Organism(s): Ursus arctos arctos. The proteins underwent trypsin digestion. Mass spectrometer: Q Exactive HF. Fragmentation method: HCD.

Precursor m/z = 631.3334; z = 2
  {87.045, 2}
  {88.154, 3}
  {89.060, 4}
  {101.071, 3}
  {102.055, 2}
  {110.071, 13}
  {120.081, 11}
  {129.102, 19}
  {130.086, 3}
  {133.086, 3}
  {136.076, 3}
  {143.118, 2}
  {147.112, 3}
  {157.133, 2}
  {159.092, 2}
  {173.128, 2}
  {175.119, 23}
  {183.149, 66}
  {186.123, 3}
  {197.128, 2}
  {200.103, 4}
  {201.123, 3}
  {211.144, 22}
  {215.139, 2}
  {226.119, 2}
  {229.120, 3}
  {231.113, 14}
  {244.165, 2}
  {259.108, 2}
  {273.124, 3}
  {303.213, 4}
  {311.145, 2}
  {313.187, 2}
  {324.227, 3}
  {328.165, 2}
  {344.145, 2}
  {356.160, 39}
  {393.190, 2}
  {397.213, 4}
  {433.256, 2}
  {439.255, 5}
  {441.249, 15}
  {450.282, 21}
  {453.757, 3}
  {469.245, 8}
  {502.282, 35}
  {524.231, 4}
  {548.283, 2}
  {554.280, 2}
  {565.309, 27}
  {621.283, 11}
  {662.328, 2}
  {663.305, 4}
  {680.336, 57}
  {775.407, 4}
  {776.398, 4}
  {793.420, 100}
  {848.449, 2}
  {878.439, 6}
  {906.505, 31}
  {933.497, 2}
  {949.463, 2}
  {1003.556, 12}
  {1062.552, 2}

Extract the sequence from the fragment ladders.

The uncharged mass of the precursor at m/z 631.3334 (2+) is 1260.652 Da.

From the C-terminus, the y series, with water plus one proton (19.018) as its origin:
y1 175.119: +156.101 = R
y2 303.213: +128.094 = K
y3 450.282: +147.069 = F
y4 565.309: +115.027 = D
y5 680.336: +115.027 = D
y6 793.420: +113.084 = L/I
y7 906.505: +113.085 = L/I
y8 1003.556: +97.051 = P
From the final y ion to the whole peptide (MH+): 258.10 = possibly E + E

Starting from a proton (1.007), the b series reads from the N-terminus:
b2 259.108: +258.101 = possibly E + E
b3 356.160: +97.052 = P
b4 469.245: +113.085 = L/I

Putting the steps together: [gap 258.101]PLLDDFKR. This is not a full sequence. L is written for L/I.

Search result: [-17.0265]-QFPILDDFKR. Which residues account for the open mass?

- [-17.0265]-QF: calculated 258.100, observed 258.101
Peptide mass: 1260.650 Da (calculated).

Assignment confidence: 99%
Fragment annotation: 175.119 [y1] | 303.213 [y2] | 450.282 [y3] | 565.309 [y4] | 680.336 [y5] | 793.420 [y6] | 397.213 [y6^2] | 906.505 [y7] | 453.757 [y7^2] | 1003.556 [y8] | 502.282 [y8^2] | 259.108 [b2] | 356.160 [b3] | 469.245 [b4] | 433.256 [y3-17] | 548.283 [y4-17] | 662.328 [y5-18] | 663.305 [y5-17] | 775.407 [y6-18] | 776.398 [y6-17] | 231.113 [a2] | 328.165 [a3] | 441.249 [a4] | 183.149 [int PI-28] | 201.123 [int LD-28] | 211.144 [int PI] | 229.120 [int LD] | 324.227 [int PIL] | 344.145 [int LDD] | 439.255 [int PILD] | 554.280 [int PILDD] | 101.071 [Q immonium] | 120.081 [F immonium]